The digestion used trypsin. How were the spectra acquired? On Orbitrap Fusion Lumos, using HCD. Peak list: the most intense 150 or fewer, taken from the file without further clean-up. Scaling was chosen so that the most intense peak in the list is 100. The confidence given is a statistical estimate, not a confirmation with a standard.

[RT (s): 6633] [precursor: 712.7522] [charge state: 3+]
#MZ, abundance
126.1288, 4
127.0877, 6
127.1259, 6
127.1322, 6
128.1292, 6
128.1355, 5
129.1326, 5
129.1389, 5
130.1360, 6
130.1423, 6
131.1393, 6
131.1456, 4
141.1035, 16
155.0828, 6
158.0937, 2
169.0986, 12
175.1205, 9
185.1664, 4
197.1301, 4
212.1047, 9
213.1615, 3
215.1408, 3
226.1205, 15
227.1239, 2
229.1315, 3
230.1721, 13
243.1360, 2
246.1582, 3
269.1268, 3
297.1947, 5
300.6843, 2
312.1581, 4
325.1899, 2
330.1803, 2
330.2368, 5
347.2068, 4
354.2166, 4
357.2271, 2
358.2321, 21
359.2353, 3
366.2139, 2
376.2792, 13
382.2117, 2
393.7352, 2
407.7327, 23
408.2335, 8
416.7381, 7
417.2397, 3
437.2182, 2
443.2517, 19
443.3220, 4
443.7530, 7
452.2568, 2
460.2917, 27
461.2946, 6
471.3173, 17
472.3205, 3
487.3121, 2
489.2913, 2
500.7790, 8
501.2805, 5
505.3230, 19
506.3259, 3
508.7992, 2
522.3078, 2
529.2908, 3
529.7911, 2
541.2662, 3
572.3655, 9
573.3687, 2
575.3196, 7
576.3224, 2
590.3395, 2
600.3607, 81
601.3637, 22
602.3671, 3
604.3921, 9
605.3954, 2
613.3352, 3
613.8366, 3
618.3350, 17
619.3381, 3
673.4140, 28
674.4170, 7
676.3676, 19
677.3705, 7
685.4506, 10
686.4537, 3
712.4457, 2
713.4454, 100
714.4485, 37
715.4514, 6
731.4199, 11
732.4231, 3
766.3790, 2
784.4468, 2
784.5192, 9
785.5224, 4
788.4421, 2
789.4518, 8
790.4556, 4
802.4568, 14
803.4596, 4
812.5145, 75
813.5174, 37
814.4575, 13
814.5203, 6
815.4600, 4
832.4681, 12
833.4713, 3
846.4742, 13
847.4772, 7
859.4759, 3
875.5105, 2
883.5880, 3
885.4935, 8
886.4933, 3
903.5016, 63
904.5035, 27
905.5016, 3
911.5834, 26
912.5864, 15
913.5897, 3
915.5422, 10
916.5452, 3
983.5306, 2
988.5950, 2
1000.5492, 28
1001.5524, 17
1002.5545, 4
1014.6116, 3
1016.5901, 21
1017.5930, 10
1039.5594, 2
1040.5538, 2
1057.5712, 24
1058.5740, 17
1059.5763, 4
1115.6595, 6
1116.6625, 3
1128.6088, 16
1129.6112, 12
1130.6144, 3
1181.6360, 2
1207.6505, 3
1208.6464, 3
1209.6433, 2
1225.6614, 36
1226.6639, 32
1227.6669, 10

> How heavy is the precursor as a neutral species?
That works out to 2135.235 Da: (m/z − 1.00728) × 3.

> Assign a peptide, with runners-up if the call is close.
(+229.16)-QIELVVPAGPGGLTDLTAR
Reliability: 99%

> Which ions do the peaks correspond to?
126.1288 reporter ion, 127.0877 internal GP-CO, 127.1259 reporter ion, 127.1322 reporter ion, 128.1292 reporter ion, 128.1355 reporter ion, 129.1326 reporter ion, 129.1389 reporter ion, 130.1360 reporter ion, 130.1423 reporter ion, 131.1393 reporter ion, 131.1456 reporter ion, 141.1035 internal PA-CO, 155.0828 internal GP, 158.0937 y(1)-NH3, 169.0986 internal PA, 175.1205 y(1), 185.1664 internal LV-CO, 197.1301 internal VP, 212.1047 internal GPG, 213.1615 internal LV, 215.1408 internal LT, 226.1205 internal PAG, 227.1239 internal PAG isotope, 229.1315 y(2)-NH3, 230.1721 cleaved tag, 243.1360 internal IE, 246.1582 y(2), 269.1268 internal GPGG, 325.1899 internal VPAG, 330.1803 y(3)-NH3, 330.2368 a(1), 347.2068 y(3), 358.2321 b(1), 359.2353 b(1) isotope, 437.2182 internal PAGPGG, 443.2517 y(9)-H2O++, 443.3220 a(2), 443.7530 y(9)-H2O++ isotope, 452.2568 y(9)++, 460.2917 y(4), 461.2946 y(4) isotope, 471.3173 b(2), 472.3205 b(2) isotope, 500.7790 y(10)++, 501.2805 y(10)++ isotope, 529.2908 y(11)++, 529.7911 y(11)++ isotope, 541.2662 internal PGGLTD, 572.3655 a(3), 573.3687 a(3) isotope, 575.3196 y(5), 576.3224 y(5) isotope, 600.3607 b(3), 601.3637 b(3) isotope, 602.3671 b(3) 2nd isotope, 613.3352 y(13)++, 613.8366 y(13)++ isotope, 676.3676 y(6), 677.3705 y(6) isotope, 784.5192 a(5), 785.5224 a(5) isotope, 789.4518 y(7), 790.4556 y(7) isotope, 812.5145 b(5), 813.5174 b(5) isotope, 814.5203 b(5) 2nd isotope, 846.4742 y(8), 847.4772 y(8) isotope, 883.5880 a(6), 885.4935 y(9)-H2O, 886.4933 y(9)-H2O isotope, 903.5016 y(9), 904.5035 y(9) isotope, 905.5016 y(9) 2nd isotope, 911.5834 b(6), 912.5864 b(6) isotope, 913.5897 b(6) 2nd isotope, 983.5306 y(10)-NH3, 1000.5492 y(10), 1001.5524 y(10) isotope, 1002.5545 y(10) 2nd isotope, 1039.5594 y(11)-H2O, 1040.5538 y(11)-NH3, 1057.5712 y(11), 1058.5740 y(11) isotope, 1059.5763 y(11) 2nd isotope, 1128.6088 y(12), 1129.6112 y(12) isotope, 1130.6144 y(12) 2nd isotope, 1207.6505 y(13)-H2O, 1208.6464 y(13)-NH3, 1209.6433 y(13)-NH3 isotope, 1225.6614 y(13), 1226.6639 y(13) isotope, 1227.6669 y(13) 2nd isotope

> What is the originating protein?
Uncharacterized protein (Dhaf_0623, B8FV43), residues 45 to 63.

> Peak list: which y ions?
y1, y2, y3, y4, y5, y6, y7, y8, y9, y10, y11, y12 and y13.